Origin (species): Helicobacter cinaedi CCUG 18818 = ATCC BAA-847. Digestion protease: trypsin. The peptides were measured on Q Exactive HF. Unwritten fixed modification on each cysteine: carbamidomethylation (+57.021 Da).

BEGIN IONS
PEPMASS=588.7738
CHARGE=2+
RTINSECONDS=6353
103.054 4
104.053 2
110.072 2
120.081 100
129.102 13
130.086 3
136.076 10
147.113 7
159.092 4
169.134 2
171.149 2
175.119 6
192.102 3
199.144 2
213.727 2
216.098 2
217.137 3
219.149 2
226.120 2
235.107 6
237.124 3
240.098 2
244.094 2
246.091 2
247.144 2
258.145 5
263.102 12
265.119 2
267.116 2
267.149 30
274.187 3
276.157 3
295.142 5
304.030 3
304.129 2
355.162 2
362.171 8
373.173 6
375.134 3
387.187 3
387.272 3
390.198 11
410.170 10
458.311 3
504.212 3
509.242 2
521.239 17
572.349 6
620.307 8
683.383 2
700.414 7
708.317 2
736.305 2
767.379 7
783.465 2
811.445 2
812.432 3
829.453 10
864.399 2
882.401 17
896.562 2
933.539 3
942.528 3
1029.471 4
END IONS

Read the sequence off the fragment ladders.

Charge 2+ and m/z 588.7738 put the neutral mass of the precursor at 1175.533 Da.

Here is the y series, read from the C-terminus and starting from water plus a proton (19.018):
y1 147.113: +128.095 = K
y2 276.157: +129.044 = E
y3 390.198: +114.041 = N
y4 521.239: +131.041 = M
y5 620.307: +99.068 = V
y6 767.379: +147.072 = F
y7 882.401: +115.022 = D
y8 1029.471: +147.070 = F
Gap from the last y ion to MH+: 147.07 = F

The b series goes from the N-terminus, and its starting value is a proton (1.007):
b2 295.142: +294.135 = perhaps F + F
b3 410.170: +115.028 = D

This spectrum was matched to FFDFVMNEK, which has a computed mass of 1175.532 Da.

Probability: 99%
Interpreted peaks: 104.053 Imm-M, 120.081 Imm-F, 129.102 y1-18, 130.086 y1-17, 147.113 y1, 216.098 int. NE-28, 219.149 int. FV-28, 235.107 int. FD-28, 244.094 int. NE, 246.091 int. MN, 247.144 int. FV, 258.145 y2-18, 263.102 int. FD, 267.149 a2, 276.157 y2, 295.142 b2, 362.171 int. DFV, 373.173 y3-17, 375.134 int. MNE, 390.198 y3, 410.170 b3, 504.212 y4-17, 509.242 int. FDFV, 521.239 y4, 620.307 y5, 767.379 y6, 864.399 y7-18, 882.401 y7, 1029.471 y8